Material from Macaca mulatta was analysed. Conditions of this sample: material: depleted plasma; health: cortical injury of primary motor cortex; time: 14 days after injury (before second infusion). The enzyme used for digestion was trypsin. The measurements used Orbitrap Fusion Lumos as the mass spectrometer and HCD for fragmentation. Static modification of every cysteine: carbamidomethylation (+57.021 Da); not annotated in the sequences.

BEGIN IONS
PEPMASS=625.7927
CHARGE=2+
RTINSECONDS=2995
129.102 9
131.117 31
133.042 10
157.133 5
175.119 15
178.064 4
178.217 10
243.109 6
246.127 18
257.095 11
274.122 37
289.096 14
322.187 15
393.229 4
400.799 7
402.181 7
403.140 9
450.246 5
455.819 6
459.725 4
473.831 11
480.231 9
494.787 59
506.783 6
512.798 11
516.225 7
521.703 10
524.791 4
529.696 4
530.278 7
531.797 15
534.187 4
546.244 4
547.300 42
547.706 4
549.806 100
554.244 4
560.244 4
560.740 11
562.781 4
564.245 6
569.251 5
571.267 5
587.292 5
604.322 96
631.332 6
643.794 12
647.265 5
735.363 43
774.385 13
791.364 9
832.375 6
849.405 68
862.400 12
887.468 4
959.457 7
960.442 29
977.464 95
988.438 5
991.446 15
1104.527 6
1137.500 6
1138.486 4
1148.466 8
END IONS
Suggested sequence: LCQNMGPGAFR, 99%
Precursor mass error: +1.0 ppm; Backbone bonds with an ion: 10 of 10; Measured neutral mass: 1249.571 Da; Order not shown by the fragments: none
Fragment annotation: 133.042 [imm C(cam)], 175.119 [y1], 243.109 [internal QN], 246.127 [a2], 274.122 [b2], 289.096 [internal CQ], 322.187 [y2], 393.229 [y3], 402.181 [b3], 403.140 [internal CQN], 450.246 [y4], 516.225 [b4], 530.278 [y5-NH3], 547.300 [y5], 560.740 [y10-NH3^2+], 569.251 [y10^2+], 587.292 [y6-NH3], 604.322 [y6], 647.265 [b5], 735.363 [y7], 832.375 [y8-NH3], 849.405 [y8], 960.442 [y9-NH3], 977.464 [y9], 1137.500 [y10]